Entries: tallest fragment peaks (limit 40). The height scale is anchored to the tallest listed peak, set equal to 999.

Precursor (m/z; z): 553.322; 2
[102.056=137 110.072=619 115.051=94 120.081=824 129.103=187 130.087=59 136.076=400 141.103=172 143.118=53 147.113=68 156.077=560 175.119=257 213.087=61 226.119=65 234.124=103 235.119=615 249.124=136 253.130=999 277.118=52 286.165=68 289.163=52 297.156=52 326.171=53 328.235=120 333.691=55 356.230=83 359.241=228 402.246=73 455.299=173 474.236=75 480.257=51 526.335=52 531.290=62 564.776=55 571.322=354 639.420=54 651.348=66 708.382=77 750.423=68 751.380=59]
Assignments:
mz,ion
156.077,y1
253.130,y2
651.348,y6
750.423,y7
356.230,b2
455.299,b3
526.335,b4
639.420,b5
235.119,y2-H2O
328.235,a2
110.072,imm H
Possible sequences:
1. K[GG]LVAIVDPH - near certain
PTMs: a diglycine remnant of ubiquitin on K1; Observed mass: 1104.629 Da; Peptide ends: one end was not made by the enzyme

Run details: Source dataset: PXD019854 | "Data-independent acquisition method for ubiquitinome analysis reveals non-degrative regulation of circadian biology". Source species: Homo sapiens. The sample: strain: U2OS; material: cells; treatment: MG132 (proteasome inhibitor); dose: 10 µM; time: 4 h; medium: DMEM with 10% fetal bovine serum; extract: diGly (K-ε-GG) antibody enrichment; fraction: pool P2. Enzyme used for proteolysis: trypsin. The mass spectrometer used was Q Exactive, with HCD as the fragmentation method.